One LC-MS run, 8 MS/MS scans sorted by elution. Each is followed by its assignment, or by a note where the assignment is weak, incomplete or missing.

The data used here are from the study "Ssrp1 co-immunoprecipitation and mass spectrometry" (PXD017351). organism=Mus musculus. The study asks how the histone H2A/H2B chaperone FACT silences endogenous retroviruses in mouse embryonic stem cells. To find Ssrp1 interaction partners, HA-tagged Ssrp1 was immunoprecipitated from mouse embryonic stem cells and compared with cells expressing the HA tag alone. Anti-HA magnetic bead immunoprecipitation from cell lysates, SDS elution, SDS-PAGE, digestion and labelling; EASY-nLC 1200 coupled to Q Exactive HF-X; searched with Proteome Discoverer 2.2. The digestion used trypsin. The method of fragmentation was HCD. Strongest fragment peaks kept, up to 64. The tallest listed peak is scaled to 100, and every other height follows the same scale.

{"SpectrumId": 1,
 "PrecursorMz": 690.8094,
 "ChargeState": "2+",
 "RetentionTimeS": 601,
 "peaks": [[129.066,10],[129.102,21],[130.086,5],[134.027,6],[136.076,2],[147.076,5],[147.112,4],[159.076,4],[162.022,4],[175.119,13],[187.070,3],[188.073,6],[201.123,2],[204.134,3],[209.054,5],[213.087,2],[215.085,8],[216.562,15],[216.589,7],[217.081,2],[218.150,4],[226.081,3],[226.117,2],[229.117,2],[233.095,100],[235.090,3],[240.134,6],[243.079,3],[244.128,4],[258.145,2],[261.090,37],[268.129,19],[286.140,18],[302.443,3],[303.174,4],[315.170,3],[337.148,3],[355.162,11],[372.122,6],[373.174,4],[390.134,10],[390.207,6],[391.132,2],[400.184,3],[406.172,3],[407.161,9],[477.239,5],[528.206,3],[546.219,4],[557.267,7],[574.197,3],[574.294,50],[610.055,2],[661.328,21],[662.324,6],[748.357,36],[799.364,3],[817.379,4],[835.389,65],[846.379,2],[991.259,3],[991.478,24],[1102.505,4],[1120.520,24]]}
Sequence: C[+58.0055]VEK[+27.9949]SSSPSSQR - 0.40
Precursor neutral mass: 1379.604 Da
Peaks accounted for: a1+ (134.03); y1+ (175.12); int(VE-CO) (201.12); int(K[+27.9949]S-H2O) (226.12); int(VE) (229.12); a2+ (233.10); b2-H2O+ (243.08); int(K[+27.9949]S) (244.13); int(EK[+27.9949]-CO) (258.15); b2+ (261.09); int(EK[+27.9949]-H2O) (268.13); int(EK[+27.9949]) (286.14); y2+ (303.17); int(EK[+27.9949]S-H2O) (355.16); b3-H2O+ (372.12); int(EK[+27.9949]S) (373.17); b3+ (390.13); y3+ (390.21); int(PSSQ) (400.18); y4+ (477.24); b4-H2O+ (528.21); b4+ (546.22); y5-NH3+ (557.27); y5+ (574.29); y6+ (661.33); y7+ (748.36); y8-H2O+ (817.38); y8+ (835.39); y9+ (991.48); y10-H2O+ (1102.51); y10+ (1120.52)

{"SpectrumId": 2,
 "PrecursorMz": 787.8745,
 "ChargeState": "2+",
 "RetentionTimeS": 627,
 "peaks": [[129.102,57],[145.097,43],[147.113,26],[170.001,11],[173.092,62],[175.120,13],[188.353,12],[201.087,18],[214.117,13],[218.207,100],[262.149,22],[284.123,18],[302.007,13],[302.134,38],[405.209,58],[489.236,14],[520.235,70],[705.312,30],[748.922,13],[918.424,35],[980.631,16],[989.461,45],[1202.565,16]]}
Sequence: TAEAGGVAGK[+27.9949]GQDGSGGK - 0.85
Calculated mass: 1573.7332 Da
Error: +0.8 ppm
Precursor neutral mass: 1573.734 Da
Peaks accounted for: y1-H2O+ (129.10); a2+ (145.10); y1+ (147.11); b2+ (173.09); int(AE) (201.09); int(GK[+27.9949]) (214.12); b3-H2O+ (284.12); b3+ (302.13); y5+ (405.21); y6+ (520.24); y8+ (705.31); y10+ (918.42); y11+ (989.46); y14+ (1202.57)

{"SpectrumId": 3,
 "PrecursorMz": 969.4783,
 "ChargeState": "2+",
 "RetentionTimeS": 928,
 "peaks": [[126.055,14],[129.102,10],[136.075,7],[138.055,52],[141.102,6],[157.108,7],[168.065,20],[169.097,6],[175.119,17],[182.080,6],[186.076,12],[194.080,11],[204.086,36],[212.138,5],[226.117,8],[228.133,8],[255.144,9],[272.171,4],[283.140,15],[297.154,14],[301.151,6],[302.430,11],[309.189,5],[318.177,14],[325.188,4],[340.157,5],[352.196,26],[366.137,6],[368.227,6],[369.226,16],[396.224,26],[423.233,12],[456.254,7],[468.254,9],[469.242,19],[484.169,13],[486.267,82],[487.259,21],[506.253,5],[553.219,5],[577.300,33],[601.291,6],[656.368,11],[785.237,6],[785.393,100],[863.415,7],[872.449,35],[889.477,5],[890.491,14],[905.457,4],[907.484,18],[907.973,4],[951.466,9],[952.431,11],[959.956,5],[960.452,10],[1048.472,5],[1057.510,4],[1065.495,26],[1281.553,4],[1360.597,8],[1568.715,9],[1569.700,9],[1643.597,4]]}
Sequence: RLSQSSYQDSESLSPPR isolated at M+1 - 0.90
Calculated mass: 1935.9286 Da
Precursor neutral mass: 1936.942 Da (M+1 peak)
Peaks accounted for: immonium Y (136.08); y1-H2O+ (157.11); y1+ (175.12); y2-NH3+ (255.14); y2+ (272.17); y3-NH3+ (352.20); y3+ (369.23); y4+ (456.25); b4-NH3+ (468.25); y6+ (656.37); y8+ (872.45); precursor-H2O++ (959.96); precursor-NH3++ (960.45); b9-NH3+ (1048.47); b9+ (1065.50); b11+ (1281.55); b14+ (1568.72)

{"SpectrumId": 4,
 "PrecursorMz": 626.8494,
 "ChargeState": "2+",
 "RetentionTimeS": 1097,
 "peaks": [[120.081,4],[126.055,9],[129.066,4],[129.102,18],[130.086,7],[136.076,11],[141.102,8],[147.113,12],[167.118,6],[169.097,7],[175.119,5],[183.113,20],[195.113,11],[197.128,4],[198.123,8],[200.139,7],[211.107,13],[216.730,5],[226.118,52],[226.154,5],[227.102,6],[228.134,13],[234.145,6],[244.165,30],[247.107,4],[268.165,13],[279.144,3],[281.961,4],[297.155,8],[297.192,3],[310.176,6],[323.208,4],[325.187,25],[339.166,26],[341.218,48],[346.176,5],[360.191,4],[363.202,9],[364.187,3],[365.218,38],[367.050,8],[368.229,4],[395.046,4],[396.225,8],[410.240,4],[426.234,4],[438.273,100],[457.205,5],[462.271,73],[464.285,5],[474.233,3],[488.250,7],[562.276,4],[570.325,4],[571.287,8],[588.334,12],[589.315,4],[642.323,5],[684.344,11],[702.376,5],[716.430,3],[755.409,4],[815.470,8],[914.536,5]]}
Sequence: [+42.0106]-APQVYTIPPPK - 0.90
Calculated mass: 1251.6863 Da
Error: -1.7 ppm
Precursor neutral mass: 1251.684 Da
Peaks accounted for: y1-H2O+ (129.10); y1-NH3+ (130.09); immonium Y (136.08); y1+ (147.11); a2+ (183.11); b2+ (211.11); y2-H2O+ (226.15); y2+ (244.17); y3-H2O+ (323.21); int(PQV) (325.19); b3+ (339.17); y3+ (341.22); int(VYT-H2O) (346.18); int(VYT) (364.19); y4+ (438.27); int(PQVY) (488.25); y10++ (570.33); int(PQVYTI) (702.38); y7+ (815.47); y8+ (914.54)

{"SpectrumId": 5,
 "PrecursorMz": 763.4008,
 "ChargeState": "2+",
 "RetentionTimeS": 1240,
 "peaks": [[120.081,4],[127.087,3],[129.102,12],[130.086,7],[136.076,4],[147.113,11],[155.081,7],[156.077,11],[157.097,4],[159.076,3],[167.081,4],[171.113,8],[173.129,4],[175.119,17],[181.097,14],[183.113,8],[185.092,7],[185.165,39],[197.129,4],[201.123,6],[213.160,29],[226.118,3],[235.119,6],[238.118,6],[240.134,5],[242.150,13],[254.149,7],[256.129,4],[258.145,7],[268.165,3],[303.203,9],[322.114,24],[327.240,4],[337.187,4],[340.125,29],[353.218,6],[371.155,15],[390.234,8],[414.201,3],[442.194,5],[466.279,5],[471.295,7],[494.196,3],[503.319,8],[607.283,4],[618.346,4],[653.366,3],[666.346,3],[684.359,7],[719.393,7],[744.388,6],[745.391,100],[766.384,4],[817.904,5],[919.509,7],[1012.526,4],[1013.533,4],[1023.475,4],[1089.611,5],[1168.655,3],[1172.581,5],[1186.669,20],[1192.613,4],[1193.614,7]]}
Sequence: SDHPGISITDLSK[+27.9949]K - 0.90
Calculated mass: 1524.7784 Da
Error: +5.7 ppm
Precursor neutral mass: 1524.787 Da
Peaks accounted for: y1-H2O+ (129.10); y1-NH3+ (130.09); y1+ (147.11); int(GIS-H2O) (240.13); int(GIS) (258.15); int(PGI) (268.17); y2+ (303.20); b3-H2O+ (322.11); b3+ (340.13); y3+ (390.23); b5+ (494.20); y4+ (503.32); b6+ (607.28); y5+ (618.35); y12-H2O++ (653.37); y6+ (719.39); y8+ (919.51); b10+ (1023.48); y10+ (1089.61); y11-H2O+ (1168.66); y11+ (1186.67)

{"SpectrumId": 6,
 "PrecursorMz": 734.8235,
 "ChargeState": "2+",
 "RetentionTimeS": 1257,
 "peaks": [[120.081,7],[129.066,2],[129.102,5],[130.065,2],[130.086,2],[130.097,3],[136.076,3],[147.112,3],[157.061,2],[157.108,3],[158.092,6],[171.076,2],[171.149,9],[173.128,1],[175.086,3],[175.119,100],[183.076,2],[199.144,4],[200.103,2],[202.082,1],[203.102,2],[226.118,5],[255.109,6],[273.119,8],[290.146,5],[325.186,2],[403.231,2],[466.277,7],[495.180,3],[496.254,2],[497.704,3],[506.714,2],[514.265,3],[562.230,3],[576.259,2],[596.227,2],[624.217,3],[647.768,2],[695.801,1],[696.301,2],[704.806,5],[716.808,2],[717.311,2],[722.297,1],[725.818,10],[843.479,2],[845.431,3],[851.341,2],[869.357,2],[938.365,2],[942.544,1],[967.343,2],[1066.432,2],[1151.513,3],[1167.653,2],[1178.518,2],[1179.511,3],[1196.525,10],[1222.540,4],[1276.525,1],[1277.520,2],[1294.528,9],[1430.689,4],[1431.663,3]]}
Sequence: VVEEEWQQIDR, carrying a calcium ion in place of two protons (+37.947 Da) at an undetermined site - 0.90
Precursor neutral mass: 1467.632 Da
Peaks accounted for: y1-H2O+ (157.11); y1-NH3+ (158.09); a2+ (171.15); y1+ (175.12); b2+ (199.14); y2-NH3+ (273.12); y2+ (290.15); y3+ (403.23); b4+ (495.18); y4-NH3+ (514.27); a5+ (596.23); b5+ (624.22); precursor-H2O++ (725.82); y6+ (845.43); b7+ (938.37); b8+ (1066.43); a9+ (1151.51); b9+ (1179.51); b10-H2O+ (1276.53); b10-NH3+ (1277.52); b10+ (1294.53)

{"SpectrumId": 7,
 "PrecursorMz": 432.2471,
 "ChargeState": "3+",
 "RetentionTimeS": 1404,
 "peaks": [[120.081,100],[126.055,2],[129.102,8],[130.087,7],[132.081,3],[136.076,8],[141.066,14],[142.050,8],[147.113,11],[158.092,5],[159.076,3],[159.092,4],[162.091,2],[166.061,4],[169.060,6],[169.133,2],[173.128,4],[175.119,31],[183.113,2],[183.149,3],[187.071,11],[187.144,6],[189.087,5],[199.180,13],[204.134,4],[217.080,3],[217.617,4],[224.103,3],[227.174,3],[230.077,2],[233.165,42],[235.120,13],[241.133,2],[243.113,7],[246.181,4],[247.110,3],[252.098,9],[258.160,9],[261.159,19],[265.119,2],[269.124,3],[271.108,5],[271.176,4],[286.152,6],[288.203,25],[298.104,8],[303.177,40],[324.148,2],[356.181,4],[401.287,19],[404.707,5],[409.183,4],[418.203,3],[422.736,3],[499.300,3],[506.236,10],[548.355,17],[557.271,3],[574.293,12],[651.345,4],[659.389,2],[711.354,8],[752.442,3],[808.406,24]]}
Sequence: LFLLPHK[+27.9949]DQR - 0.90
Calculated mass: 1293.7194 Da
Error: +0.1 ppm
Precursor neutral mass: 1293.719 Da
Peaks accounted for: immonium F (120.08); y1-NH3+ (158.09); y1+ (175.12); int(LL-CO) (199.18); int(LL) (227.17); a2+ (233.17); int(PH) (235.12); b2+ (261.16); y2-NH3+ (286.15); y2+ (303.18); y5++ (356.18); y6++ (404.71); int(HK[+27.9949]D) (409.18); y3+ (418.20); int(PHK[+27.9949]D) (506.24); y4-NH3+ (557.27); y4+ (574.29); y5+ (711.35); y6+ (808.41)

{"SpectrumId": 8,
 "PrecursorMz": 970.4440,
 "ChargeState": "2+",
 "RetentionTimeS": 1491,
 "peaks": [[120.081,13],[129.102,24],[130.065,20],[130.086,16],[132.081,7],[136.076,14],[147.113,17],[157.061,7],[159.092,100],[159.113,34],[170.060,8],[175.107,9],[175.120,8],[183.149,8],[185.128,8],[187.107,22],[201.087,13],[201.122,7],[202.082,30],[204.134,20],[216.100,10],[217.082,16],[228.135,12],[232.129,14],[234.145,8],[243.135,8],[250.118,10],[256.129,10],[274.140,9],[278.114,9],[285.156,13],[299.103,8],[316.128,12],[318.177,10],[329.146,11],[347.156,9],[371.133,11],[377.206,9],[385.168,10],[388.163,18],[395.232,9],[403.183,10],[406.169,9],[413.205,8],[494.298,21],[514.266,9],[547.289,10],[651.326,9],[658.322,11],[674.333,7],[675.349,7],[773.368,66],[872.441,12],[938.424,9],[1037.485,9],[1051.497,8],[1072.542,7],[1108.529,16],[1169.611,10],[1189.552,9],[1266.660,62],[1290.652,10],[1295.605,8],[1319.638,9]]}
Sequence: EALENC[+58.0055]IAVQDFDQASK isolated at M+1 - 0.80
Precursor neutral mass: 1938.873 Da (M+1 peak)
Peaks accounted for: immonium F (120.08); y1-H2O+ (129.10); y1-NH3+ (130.09); y1+ (147.11); b2+ (201.09); y2+ (234.15); y8+ (938.42); y9+ (1037.49); y10+ (1108.53)